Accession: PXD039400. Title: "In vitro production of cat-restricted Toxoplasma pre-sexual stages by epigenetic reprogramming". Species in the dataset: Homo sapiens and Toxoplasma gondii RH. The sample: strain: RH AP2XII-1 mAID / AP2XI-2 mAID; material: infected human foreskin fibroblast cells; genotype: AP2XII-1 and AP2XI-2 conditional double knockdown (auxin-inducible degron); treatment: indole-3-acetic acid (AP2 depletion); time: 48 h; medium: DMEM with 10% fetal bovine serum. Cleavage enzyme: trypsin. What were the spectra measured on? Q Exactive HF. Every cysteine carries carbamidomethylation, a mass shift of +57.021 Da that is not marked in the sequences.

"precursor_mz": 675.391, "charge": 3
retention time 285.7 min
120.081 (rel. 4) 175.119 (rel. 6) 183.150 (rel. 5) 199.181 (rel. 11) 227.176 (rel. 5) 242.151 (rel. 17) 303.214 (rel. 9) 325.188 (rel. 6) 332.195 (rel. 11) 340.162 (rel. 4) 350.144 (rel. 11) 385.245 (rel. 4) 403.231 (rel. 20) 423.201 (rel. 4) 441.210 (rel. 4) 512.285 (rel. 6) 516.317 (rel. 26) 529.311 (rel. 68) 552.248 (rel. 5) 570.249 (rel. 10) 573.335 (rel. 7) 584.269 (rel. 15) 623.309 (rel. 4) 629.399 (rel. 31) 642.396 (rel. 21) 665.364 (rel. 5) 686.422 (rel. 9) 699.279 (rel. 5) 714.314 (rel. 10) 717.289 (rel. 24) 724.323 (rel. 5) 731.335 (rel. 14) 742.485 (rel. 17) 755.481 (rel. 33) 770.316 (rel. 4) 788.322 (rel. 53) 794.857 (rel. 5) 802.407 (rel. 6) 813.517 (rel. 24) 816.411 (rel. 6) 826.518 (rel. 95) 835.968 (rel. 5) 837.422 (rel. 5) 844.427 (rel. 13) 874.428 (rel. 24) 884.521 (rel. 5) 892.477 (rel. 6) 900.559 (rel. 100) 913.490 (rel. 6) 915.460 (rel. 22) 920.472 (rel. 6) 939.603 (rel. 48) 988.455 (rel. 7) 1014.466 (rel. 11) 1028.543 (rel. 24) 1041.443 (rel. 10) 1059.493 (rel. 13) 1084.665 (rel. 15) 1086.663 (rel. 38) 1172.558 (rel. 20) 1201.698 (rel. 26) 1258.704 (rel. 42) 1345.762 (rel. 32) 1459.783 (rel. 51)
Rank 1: AGLLPLNSGDFIALIPEKR
Assignment confidence: 0.99
PTMs: none; Molecular formula: C93H154N24O26; Monoisotopic mass: 2023.1466 Da; Matched intensity: 45%; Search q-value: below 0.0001; Taxon: Toxoplasma gondii; Order not fixed by the main ion series: A1-L3, L4-L6, P16-E17
Assigned peaks:
120.081,imm. F
175.119,y1
242.151,b3
303.214,y2
325.188,int. PLN
512.285,y4-NH3
529.311,y4
584.269,int. PLNSGD
642.396,y5
755.481,y6
826.518,y7
939.603,y8
1086.663,y9
1201.698,y10
1258.704,y11
1345.762,y12
1459.783,y13
Likely interfering peptide: LLPGGGATEM[Oxidation]AISALLLANAK, 3+, precursor 676.38. Ions: b2 227.176, y3 332.195, y4 403.231, y5 516.317, y6 629.399, y7 742.485, y8 813.517, y9 900.559